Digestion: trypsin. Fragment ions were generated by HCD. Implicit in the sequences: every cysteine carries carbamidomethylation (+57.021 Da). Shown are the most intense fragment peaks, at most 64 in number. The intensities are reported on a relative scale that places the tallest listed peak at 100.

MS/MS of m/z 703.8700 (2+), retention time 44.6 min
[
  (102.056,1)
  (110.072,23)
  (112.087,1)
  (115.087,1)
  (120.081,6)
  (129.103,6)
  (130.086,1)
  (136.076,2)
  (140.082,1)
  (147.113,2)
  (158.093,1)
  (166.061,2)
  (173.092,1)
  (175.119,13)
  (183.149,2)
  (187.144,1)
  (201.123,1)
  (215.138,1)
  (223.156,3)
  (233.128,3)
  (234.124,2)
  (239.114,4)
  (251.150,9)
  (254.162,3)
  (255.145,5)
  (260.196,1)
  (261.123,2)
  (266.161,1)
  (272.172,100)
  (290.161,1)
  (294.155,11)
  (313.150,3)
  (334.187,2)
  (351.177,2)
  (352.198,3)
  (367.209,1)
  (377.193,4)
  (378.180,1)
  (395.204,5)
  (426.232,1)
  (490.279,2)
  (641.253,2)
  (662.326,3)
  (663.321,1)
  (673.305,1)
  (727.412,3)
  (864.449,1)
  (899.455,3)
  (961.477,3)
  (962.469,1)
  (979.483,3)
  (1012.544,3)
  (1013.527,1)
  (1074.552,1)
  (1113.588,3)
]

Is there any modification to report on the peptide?
Reportable modification: yes; carbamylation on the N-terminus.

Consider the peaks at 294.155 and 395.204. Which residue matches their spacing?
Subtraction gives 101.049, which matches the residue mass of threonine (T) (101.048).

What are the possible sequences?
#1 [Carbamyl]-LHTLGDNLLDPR	almost certain

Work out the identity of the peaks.
H immonium 110.07; R-NH3 immonium 112.09; a1 129.10; y1-NH3 158.09; y1 175.12; internal TL-CO 187.14; internal TL 215.14; internal HT 239.11; y2-H2O 254.16; y2-NH3 255.15; a2 266.16; y2 272.17; b2 294.16; internal HTL-H2O 334.19; internal HTL 352.20; a3 367.21; b3-H2O 377.19; b3 395.20; b4-H2O 490.28; b6-H2O 662.33; y6 727.41; y8 899.46; y9 1012.54; y10 1113.59